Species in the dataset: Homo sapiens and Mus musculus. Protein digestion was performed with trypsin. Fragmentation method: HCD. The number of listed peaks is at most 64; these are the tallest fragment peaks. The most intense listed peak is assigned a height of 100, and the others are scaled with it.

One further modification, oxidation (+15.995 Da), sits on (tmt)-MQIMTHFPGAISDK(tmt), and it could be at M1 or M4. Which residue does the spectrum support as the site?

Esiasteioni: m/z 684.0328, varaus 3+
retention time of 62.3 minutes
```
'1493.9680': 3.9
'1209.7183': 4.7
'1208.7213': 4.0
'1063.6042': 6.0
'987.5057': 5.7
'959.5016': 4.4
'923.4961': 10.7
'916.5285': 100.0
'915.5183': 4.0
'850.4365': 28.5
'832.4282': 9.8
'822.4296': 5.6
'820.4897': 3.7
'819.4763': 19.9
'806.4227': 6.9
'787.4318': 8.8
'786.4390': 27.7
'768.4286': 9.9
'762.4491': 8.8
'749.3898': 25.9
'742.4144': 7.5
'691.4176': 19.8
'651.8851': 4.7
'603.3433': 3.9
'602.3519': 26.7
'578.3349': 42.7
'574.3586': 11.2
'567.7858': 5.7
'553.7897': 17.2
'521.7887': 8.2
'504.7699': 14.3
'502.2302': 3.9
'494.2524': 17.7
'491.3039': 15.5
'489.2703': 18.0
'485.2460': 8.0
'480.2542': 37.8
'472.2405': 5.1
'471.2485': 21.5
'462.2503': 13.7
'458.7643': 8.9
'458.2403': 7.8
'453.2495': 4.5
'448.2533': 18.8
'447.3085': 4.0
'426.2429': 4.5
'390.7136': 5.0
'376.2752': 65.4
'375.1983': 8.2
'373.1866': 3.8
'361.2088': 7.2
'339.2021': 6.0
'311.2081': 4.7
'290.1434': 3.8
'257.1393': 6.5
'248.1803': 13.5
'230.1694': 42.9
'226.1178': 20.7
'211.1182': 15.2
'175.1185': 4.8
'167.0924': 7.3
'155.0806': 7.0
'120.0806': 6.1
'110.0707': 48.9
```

The site that agrees with b1 at 361.2088, b2 at 489.2703 and b3 at 602.3519 is M4 and not M1. (tmt)-MQIM(ox)THFPGAISDK(tmt), with M4 as the site.

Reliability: almost certain
Ion assignments:
110.0707 immonium H
120.0806 immonium F
155.0806 int PG
226.1178 int PGA
230.1694 intact tag
339.2021 int PGAI
361.2088 b1
373.1866 int FPGA
376.2752 y1
458.7643 y7^2
472.2405 b2-NH3
485.2460 b6-H2O^2
489.2703 b2
491.3039 y2
494.2524 b6^2
567.7858 b7^2
574.3586 a3
578.3349 y3
602.3519 b3
691.4176 y4
749.3898 b4
762.4491 y5
786.4390 b5-CH4SO
819.4763 y6
832.4282 b5-H2O
850.4365 b5
916.5285 y7
923.4961 b6-CH4SO
959.5016 a6
987.5057 b6
1063.6042 y8